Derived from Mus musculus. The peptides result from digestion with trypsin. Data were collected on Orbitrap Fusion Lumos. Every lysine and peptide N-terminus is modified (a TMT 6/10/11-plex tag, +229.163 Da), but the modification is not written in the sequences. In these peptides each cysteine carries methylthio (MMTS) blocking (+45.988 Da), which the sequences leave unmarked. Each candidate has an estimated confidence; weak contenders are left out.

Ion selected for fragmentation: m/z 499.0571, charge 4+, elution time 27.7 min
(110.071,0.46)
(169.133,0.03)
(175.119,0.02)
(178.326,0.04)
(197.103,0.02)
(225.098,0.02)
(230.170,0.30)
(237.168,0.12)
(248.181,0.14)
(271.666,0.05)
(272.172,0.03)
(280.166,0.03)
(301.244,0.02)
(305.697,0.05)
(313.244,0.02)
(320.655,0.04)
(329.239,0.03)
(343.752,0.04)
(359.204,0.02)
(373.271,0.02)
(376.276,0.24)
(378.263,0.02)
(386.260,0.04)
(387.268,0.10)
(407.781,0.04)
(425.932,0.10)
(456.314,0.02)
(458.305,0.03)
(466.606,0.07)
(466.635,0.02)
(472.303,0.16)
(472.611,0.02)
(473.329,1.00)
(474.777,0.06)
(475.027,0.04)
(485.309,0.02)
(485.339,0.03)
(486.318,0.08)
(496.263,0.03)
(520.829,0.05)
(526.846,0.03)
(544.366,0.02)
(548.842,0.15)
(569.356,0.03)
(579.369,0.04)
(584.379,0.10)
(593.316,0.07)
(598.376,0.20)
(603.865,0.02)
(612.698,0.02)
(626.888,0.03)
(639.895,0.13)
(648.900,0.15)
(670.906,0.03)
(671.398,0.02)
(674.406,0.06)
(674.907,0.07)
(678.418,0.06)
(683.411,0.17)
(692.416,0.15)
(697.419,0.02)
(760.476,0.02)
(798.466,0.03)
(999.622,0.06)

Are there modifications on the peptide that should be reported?
No reportable modification.

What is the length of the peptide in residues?
12 amino acid residues.

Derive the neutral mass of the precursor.
1992.199 Da, obtained as 4 × (m/z − 1.00728).

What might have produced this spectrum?
VKSPEPVTSHPK
Assignment confidence: secure, 99%

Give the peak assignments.
376.276 is y1 +K | 473.329 is y2 +P | 237.168 is y2^2 | 305.697 is y3^2 +H | 697.419 is y4 +S | 798.466 is y5 +T | 329.239 is b1 +V | 343.752 is b2^2 +K | 387.268 is b3^2 +S | 999.622 is b5 +PE | 548.842 is b6^2 +P | 598.376 is b7^2 +V | 648.900 is b8^2 +T | 692.416 is b9^2 +S | 378.263 is b3-18^2 | 639.895 is b8-18^2 | 683.411 is b9-18^2 | 301.244 is a1 | 197.103 is internal-SH-28 | 225.098 is internal-SH | 110.071 is H immonium | 230.170 is intact tag

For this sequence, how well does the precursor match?
The m/z should be 499.0567 in theory, so the error is +0.8 ppm.